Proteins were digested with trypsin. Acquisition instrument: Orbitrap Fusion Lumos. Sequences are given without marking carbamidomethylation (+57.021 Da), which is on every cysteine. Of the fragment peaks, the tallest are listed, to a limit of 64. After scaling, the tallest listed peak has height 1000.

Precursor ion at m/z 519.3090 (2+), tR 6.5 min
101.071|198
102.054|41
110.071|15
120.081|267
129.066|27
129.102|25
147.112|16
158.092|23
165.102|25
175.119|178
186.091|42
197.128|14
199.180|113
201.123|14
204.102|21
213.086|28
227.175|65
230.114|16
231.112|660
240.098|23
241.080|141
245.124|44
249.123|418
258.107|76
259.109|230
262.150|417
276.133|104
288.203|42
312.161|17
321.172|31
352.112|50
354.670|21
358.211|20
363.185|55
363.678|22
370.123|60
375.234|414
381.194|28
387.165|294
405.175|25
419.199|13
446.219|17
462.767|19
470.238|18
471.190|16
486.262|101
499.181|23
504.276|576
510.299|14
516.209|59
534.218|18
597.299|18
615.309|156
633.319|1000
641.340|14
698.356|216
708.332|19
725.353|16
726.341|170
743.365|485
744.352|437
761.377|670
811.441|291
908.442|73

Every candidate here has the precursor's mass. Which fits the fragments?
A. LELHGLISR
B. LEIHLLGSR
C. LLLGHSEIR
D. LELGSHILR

Choice C, LLLGHSEIR.

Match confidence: 95%
Peak annotations:
175.119	y1
288.203	y2
504.276	y4
641.340	y5
321.172	y5++
698.356	y6
811.441	y7
462.767	y8++
227.175	b2
158.092	y1-NH3
486.262	y4-H2O
312.161	y5-H2O++
199.180	a2
510.299	parent-H2O++
102.054	immonium E
110.071	immonium H
Apparently also in the isolation window: EFQEELSR, charge 2, m/z 519.25; its peaks: y2 262.150, y3 375.234, b3 405.175, b4 534.218, y5 633.319, y6 761.377, y7 908.442